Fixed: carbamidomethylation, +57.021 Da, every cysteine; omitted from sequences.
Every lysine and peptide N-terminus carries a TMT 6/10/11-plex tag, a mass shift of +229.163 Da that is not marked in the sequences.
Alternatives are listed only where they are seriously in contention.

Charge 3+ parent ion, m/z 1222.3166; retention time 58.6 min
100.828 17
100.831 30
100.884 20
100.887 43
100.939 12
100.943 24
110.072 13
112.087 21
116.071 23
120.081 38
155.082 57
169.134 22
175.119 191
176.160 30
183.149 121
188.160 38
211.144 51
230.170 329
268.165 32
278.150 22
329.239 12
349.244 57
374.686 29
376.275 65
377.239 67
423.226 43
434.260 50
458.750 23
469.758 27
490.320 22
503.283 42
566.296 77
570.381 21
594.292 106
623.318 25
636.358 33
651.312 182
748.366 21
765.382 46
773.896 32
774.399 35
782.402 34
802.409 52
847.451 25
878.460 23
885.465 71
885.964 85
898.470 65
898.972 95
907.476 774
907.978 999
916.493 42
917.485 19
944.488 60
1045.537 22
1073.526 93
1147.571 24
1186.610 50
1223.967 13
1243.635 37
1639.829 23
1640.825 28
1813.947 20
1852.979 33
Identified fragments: {"y1": 175.119, "y6": 782.402, "y7++": 469.758, "y13++": 773.896, "y14++": 802.409, "y16": 1813.947, "y16++": 907.476, "b1": 377.239, "b2": 434.260, "b3": 594.292, "b4": 651.312, "b5": 748.366, "b7": 944.488, "b8": 1073.526, "b9": 1186.610, "b10": 1243.635, "y6-NH3": 765.382, "y9-NH3": 1147.571, "y16-H2O++": 898.470, "a1": 349.244, "a3": 566.296, "a4": 623.318, "a7": 916.493, "a8": 1045.537, "internal GP": 155.082, "internal PI-CO": 183.149, "internal PI": 211.144, "internal IGP": 268.165, "internal PPVE": 423.226, "imm R-NH3": 112.087, "imm F": 120.081, "intact tag": 230.170, "y13++ isotope": 774.399, "y16-H2O++ isotope": 898.972, "y16++ isotope": 907.978}
Likeliest peptide: FGCGPPVEIGPILAVDPLGPPTSPERLTYTER
Posterior probability: 0.90
Formula: C163[13C]4H263N40[15N]O49S
Monoisotopic mass: 3663.9174 Da
Precursor mass error: +2.9 ppm
Explained intensity: 82%
Cleavages seen: 15 of 31
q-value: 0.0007
Protein's organism: Mus musculus
Measured neutral mass: 3663.928 Da

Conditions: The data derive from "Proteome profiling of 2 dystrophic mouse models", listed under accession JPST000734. The specimen is from Mus musculus. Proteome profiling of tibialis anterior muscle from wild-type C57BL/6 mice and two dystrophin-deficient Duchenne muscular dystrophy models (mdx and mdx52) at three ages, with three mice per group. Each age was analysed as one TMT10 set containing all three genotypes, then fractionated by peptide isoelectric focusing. Sample conditions: strain: C57BL/6 background; material: tibialis anterior muscle; health: mixed: healthy and Duchenne muscular dystrophy models; multiplexed genotypes: wild type, mdx, mdx52 (3 mice each); fraction: IEF fraction 40. The proteins were cleaved with trypsin. MS2 spectra: HCD, acquired on Q Exactive.